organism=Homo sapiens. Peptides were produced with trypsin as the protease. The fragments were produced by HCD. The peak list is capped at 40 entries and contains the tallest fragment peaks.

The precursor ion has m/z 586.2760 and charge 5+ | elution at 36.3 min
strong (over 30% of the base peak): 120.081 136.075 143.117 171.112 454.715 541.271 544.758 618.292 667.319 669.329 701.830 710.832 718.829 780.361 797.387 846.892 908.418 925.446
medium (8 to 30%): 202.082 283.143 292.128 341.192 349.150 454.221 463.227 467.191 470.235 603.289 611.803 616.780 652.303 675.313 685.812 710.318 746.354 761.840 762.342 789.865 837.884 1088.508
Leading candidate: AVETKDERFEQSASNFYQQQAEGHK 0.99
Mods: none
Chemical formula: C125H187N37O45
Theoretical neutral mass: 2926.3482 Da
Precursor error: -1.6 ppm
Intensity explained: 91%
Bonds covered: 14 of 24
Protein: Bridging integrator 2 (BIN2, Q9UBW5)
Protein positions: 35-59
Species: Homo sapiens
Order taken from the database: A1-V2, E3-E10, G23-K25
Interpreted peaks: 143.117 [a2], 136.075 [imm Y], 120.081 [imm F], 701.830 [b12-H2O 2+], 710.832 [b12 2+], 544.758 [y9 2+], 171.112 [b2], 541.271 [y5], 797.387 [y7], 618.292 [y10 2+], 925.446 [y8], 667.319 [b11 2+], 718.829 [y12 2+], 780.361 [y7-NH3], 454.715 [y8-NH3 2+], 908.418 [y8-NH3], 846.892 [b15 2+], 669.329 [y6], 652.303 [y6-NH3], 341.192 [y3], 470.235 [y4], 1088.508 [y9], 746.354 [b13 2+], 454.221 [y8-H2O 2+], 202.082 [int(SN)], 710.318 [y12-NH3 2+], 463.227 [y8 2+], 292.128 [int(YQ)], 675.313 [y11 2+], 603.289 [b10 2+], 837.884 [b15-H2O 2+], 349.150 [int(SNF)], 789.865 [b14 2+]